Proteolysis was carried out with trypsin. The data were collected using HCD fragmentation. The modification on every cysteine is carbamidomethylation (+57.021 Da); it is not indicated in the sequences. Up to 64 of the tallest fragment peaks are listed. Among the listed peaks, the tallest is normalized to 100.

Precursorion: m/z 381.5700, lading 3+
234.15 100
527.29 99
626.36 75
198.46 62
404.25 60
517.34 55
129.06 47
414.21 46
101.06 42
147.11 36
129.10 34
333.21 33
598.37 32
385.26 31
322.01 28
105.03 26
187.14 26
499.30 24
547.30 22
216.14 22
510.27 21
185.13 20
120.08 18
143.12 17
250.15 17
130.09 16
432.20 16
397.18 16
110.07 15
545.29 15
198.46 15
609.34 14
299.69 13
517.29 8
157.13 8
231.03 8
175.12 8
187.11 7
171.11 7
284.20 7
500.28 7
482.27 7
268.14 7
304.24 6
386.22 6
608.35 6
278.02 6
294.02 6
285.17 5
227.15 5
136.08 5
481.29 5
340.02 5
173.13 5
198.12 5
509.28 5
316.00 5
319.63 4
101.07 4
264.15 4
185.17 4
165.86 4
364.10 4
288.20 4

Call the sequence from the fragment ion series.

Converting the precursor at m/z 381.5700 (3+) to neutral mass gives 1141.688 Da.

We read the y series from the C-terminus, starting from water plus a proton (19.018):
y1 147.11: +128.09 = K
y2 234.15: +87.04 = S
y3 333.21: +99.06 = V
y4 404.25: +71.04 = A
y5 517.34: +113.09 = L/I
How far from the last y ion to MH+? 625.36 = unidentified residues

From the N-terminus, the b series, with one proton (1.007) as its origin:
b2 285.17: +284.16 = possibly Q + R (order not shown)
b3 414.21: +129.04 = E
b4 527.29: +113.08 = L/I
b5 626.36: +99.07 = V

Sequence with mass gaps: <284.16>ELVLAVSK. L stands for leucine or isoleucine, which have the same mass.

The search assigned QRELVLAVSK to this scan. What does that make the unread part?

QR accounts for the 284.16 gap (calc. 284.160).
The whole peptide comes to 1141.682 Da, against 1141.688 measured.

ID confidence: firm
Assignments:
234.15  y2
527.29  b4
626.36  b5
404.25  y4
517.34  y5
414.21  b3
147.11  y1
129.10  y1-H2O
333.21  y3
598.37  a5
499.30  a4
216.14  y2-H2O
510.27  b4-NH3
185.13  internal LA
143.12  internal AV-CO
130.09  y1-NH3
397.18  b3-NH3
609.34  b5-NH3
157.13  internal LA-CO
187.11  internal VS
171.11  internal AV
284.20  internal VLA
268.14  b2-NH3
386.22  a3
608.35  b5-H2O
285.17  b2
509.28  b4-H2O
101.07  a1
264.15  b4²⁺